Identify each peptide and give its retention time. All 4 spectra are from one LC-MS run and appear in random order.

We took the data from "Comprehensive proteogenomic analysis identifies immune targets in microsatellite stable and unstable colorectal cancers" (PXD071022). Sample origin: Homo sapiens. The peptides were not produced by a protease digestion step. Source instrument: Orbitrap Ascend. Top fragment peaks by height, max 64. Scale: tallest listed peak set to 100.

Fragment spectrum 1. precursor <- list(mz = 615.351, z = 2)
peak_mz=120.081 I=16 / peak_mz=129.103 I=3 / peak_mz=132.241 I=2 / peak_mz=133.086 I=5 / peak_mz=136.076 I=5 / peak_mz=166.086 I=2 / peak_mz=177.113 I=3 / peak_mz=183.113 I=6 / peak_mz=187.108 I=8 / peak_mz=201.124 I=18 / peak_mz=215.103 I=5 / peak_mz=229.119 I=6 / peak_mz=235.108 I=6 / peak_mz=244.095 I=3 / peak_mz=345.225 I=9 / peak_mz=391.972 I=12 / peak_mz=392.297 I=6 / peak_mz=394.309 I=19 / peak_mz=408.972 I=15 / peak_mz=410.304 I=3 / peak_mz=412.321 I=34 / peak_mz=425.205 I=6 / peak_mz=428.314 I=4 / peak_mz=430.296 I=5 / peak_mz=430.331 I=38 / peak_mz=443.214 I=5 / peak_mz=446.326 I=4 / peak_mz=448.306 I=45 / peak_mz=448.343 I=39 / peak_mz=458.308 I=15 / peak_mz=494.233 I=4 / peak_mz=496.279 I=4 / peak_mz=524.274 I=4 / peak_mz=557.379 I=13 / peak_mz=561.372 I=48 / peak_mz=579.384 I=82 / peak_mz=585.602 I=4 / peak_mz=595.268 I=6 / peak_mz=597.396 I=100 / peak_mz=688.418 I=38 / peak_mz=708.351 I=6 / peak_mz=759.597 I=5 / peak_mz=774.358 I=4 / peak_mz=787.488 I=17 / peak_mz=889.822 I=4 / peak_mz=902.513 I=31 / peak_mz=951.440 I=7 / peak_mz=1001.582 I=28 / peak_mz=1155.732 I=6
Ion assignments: 345.225 is y3 +GRL | 458.308 is y4 +I | 557.379 is y5 +V | 688.418 is y6 +M | 787.488 is y7 +V | 902.513 is y8 +D | 1001.582 is y9 +V | 229.119 is b2 +EV | 443.214 is b4 +VD | 425.205 is b4-H2O | 524.274 is b5-H2O | 201.124 is a2
Potential peptides:
- EVVDVMVIGRL | high, 99%
Elution time: 107.8 minutes

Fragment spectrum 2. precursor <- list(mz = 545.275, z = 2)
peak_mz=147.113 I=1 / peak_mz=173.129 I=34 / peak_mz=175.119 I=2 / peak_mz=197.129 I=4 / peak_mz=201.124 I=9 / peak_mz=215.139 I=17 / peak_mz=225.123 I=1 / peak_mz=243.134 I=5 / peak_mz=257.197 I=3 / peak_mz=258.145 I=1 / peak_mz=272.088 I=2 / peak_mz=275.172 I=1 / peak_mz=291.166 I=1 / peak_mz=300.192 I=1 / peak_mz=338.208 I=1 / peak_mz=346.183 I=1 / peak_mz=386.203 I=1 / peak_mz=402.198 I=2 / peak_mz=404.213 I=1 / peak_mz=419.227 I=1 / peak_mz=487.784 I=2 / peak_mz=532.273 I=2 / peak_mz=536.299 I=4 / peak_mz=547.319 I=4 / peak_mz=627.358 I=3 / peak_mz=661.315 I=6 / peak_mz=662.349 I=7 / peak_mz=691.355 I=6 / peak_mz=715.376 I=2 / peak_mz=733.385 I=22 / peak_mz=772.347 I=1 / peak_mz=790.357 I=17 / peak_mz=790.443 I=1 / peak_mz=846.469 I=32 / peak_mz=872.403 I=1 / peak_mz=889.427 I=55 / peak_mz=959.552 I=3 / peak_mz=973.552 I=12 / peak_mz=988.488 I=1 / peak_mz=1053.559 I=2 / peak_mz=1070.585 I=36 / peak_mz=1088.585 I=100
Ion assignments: 147.113 is y1 +K | 275.172 is y2 +Q | 404.213 is y3 +E | 532.273 is y4 +Q | 661.315 is y5 +E | 790.357 is y6 +E | 889.427 is y7 +V | 988.488 is y8 +V | 201.124 is b2 +TV | 300.192 is b3 +V | 258.145 is y2-NH3 | 386.203 is y3-H2O | 772.347 is y6-H2O | 872.403 is y7-NH3 | 173.129 is a2
Potential peptides:
- TVVEEQEQK | high, 99%
Probable co-eluting peptide: EIIADKQSGK, charge 2, m/z 544.80; its peaks: 243.134 is b2 | 291.166 is y3 | 419.227 is y4 | 547.319 is y5 | 662.349 is y6 | 733.385 is y7 | 846.469 is y8 | 959.552 is y9
Elution time: 16.0 minutes

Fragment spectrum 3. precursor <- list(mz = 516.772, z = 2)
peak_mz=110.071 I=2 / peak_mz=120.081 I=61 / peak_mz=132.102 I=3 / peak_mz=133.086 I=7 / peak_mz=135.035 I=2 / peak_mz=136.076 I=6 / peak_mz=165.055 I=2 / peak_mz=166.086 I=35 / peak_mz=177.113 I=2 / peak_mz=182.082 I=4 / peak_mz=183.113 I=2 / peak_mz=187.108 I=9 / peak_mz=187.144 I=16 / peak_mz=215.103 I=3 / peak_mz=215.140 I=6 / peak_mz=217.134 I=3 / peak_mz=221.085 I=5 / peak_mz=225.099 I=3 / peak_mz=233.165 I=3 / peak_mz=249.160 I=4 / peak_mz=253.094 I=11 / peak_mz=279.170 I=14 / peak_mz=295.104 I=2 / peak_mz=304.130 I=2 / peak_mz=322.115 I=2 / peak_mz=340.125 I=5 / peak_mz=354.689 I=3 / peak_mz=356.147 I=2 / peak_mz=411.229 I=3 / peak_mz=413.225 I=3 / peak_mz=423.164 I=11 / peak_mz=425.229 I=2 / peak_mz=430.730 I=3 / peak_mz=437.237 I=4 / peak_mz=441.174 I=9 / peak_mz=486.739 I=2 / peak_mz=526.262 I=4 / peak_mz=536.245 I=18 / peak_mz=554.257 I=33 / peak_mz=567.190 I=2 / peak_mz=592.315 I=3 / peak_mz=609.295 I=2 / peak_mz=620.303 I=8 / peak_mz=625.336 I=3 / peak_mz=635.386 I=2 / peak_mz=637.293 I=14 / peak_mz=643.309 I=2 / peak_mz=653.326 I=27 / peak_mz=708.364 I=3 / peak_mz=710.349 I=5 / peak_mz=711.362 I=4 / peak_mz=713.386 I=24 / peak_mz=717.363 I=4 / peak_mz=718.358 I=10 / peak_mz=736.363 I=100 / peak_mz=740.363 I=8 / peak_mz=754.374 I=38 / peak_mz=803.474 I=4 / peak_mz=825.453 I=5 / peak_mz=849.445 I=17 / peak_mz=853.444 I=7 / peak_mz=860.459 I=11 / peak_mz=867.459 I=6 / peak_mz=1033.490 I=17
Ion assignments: 166.086 is y1 +F | 279.170 is y2 +L | 253.094 is b2 +DH | 340.125 is b3 +S | 441.174 is b4 +T | 554.257 is b5 +L | 653.326 is b6 +V | 754.374 is b7 +T | 867.459 is b8 +L | 322.115 is b3-H2O | 423.164 is b4-H2O | 536.245 is b5-H2O | 736.363 is b7-H2O | 849.445 is b8-H2O | 425.229 is b8-H2O^2+ | 225.099 is a2 | 526.262 is a5 | 187.144 is TL-CO internal | 215.140 is TL internal | 110.071 is imm. H | 120.081 is imm. F
Potential peptides:
- DHSTLVTLF | high, 99%
Elution time: 101.8 minutes

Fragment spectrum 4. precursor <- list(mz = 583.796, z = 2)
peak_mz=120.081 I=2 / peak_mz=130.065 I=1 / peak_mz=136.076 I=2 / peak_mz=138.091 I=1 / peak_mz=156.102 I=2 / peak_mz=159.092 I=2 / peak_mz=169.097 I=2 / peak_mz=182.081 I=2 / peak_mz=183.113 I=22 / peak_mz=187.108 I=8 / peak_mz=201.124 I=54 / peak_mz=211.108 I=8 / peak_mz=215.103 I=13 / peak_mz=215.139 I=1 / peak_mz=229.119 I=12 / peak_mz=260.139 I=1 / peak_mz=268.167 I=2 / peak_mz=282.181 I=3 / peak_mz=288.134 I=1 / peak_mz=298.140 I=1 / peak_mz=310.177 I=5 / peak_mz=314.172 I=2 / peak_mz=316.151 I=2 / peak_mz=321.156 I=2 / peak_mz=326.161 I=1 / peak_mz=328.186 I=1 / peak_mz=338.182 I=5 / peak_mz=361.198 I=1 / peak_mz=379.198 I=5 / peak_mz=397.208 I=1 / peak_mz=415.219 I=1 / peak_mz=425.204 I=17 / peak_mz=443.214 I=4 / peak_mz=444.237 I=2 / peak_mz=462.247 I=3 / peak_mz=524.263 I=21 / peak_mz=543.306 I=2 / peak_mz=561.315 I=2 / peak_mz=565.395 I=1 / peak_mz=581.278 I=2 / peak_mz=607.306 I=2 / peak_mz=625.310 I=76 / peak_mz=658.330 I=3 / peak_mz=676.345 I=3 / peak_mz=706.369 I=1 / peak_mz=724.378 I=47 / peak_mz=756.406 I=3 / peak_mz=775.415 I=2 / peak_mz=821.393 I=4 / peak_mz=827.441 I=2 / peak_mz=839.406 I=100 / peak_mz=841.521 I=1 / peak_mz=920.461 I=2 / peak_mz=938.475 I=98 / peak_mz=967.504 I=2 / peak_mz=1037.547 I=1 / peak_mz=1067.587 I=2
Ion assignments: 182.081 is y1 +Y | 338.182 is y2 +R | 524.263 is y3 +W | 625.310 is y4 +T | 724.378 is y5 +V | 839.406 is y6 +D | 938.475 is y7 +V | 1037.547 is y8 +V | 229.119 is b2 +EV | 328.186 is b3 +V | 443.214 is b4 +D | 321.156 is y2-NH3 | 706.369 is y5-H2O | 821.393 is y6-H2O | 920.461 is y7-H2O | 211.108 is b2-H2O | 310.177 is b3-H2O | 425.204 is b4-H2O | 967.504 is b8-H2O | 201.124 is a2 | 415.219 is a4 | 187.108 is VD-CO internal | 215.103 is VD internal | 260.139 is TW-CO internal | 288.134 is TW internal | 298.140 is DVT-H2O internal | 314.172 is VVD internal | 316.151 is DVT internal | 444.237 is TWR internal | 543.306 is VTWR internal | 136.076 is imm. Y | 159.092 is imm. W
Potential peptides:
- EVVDVTWRY | high, 99%
Elution time: 84.2 minutes